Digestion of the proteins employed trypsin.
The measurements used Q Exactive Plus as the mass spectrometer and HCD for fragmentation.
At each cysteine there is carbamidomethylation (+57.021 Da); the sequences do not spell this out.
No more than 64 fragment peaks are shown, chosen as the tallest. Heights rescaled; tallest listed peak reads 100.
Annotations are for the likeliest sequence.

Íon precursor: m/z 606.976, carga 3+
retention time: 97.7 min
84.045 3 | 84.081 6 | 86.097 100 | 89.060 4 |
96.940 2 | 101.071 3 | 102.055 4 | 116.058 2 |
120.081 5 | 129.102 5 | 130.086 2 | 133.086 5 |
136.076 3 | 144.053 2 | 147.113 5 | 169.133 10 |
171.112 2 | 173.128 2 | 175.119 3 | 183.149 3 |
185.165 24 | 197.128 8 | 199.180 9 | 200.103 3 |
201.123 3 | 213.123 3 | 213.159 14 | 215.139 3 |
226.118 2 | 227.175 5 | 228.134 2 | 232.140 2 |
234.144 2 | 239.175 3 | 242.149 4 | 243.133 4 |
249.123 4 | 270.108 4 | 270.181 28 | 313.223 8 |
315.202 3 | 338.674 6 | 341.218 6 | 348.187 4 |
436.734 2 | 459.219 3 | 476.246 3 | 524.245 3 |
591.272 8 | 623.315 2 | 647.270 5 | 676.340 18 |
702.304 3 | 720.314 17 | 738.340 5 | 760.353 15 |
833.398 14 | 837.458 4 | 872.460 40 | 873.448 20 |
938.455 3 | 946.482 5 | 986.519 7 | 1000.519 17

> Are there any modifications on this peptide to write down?
No reportable modification.

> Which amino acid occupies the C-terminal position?
K = lysine.

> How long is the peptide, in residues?
Residue count: 15.

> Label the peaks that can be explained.
147.113: y1+ +K
234.144: y2+ +S
348.187: y3+ +N
476.246: y4+ +Q
591.272: y5+ +D
720.314: y6+ +E
833.398: y7+ +L
946.482: y8+ +L
647.270: b5+
760.353: b6+ +I
986.519: b8+ +LL
129.102: y1-H2O+
130.086: y1-NH3+
459.219: y4-NH3+
702.304: y6-H2O+
199.180: internal-IL-CO
215.139: internal-EI-CO
227.175: internal-IL
243.133: internal-EI
84.045: imm. E-H2O
84.081: imm. K-NH3
86.097: imm. L/I
101.071: imm. Q
102.055: imm. E

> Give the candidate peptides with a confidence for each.
KMEEEILLLEDQNSK [confident, 99%]
Likely co-fragmented peptide: VLGAPVPAFEGR, charge 2, m/z 606.84; its peaks: y1+ 175.119, b2+ 213.159, y2+ 232.140, b3+ 270.181, b4+ 341.218, y6+ 676.340, y8+ 872.460, y10+ 1000.519